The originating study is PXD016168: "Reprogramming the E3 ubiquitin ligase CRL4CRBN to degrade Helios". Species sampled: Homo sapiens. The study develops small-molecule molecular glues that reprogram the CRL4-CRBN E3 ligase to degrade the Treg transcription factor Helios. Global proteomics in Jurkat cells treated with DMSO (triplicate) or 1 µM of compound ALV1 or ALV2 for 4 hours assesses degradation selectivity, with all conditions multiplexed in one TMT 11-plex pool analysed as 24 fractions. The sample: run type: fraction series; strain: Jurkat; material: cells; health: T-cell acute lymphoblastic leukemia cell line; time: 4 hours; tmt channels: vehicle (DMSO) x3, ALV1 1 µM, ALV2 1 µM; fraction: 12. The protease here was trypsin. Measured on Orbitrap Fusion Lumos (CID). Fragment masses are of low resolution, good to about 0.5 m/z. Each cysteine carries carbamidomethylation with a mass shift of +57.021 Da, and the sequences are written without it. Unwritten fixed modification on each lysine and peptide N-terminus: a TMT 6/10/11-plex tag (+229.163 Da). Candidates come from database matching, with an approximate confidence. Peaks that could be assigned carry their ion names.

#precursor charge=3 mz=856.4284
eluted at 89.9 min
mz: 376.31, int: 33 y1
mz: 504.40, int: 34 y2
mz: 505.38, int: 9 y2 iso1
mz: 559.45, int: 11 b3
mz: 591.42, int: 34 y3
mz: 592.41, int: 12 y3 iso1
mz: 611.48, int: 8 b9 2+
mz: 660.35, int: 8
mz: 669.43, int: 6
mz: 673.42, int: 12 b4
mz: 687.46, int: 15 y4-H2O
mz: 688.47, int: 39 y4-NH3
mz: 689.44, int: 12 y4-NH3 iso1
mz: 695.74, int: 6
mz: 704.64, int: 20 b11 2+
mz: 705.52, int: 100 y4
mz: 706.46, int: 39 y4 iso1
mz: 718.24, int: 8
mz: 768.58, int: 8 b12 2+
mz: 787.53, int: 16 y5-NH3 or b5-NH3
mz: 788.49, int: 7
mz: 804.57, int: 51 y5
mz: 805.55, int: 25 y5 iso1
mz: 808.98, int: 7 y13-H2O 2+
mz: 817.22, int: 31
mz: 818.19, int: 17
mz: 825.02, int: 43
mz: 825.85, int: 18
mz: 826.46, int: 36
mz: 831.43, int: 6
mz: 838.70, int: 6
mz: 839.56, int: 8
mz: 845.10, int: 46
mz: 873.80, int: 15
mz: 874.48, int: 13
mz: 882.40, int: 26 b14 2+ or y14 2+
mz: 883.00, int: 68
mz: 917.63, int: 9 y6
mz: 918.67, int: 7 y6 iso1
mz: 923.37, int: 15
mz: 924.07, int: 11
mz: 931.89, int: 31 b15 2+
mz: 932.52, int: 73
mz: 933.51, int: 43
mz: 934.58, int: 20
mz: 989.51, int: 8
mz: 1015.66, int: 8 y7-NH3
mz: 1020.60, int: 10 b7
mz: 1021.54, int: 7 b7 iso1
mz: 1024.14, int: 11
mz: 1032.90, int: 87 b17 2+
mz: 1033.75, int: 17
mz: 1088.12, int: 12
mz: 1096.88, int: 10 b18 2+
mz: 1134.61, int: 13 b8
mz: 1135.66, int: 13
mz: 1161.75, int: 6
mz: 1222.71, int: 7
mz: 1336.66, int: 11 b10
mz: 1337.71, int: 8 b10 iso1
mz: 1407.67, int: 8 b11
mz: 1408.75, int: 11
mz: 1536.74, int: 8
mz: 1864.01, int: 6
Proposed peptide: SELNMESNSDAQDLVNSQK [99%]
Modifications: only the fixed ones | Molecular formula: C99[13C]8H177N27[15N]2O41S | Calculated monoisotopic mass: 2566.2587 Da | Mass error: +1.8 ppm | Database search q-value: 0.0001 | Protein's organism: Homo sapiens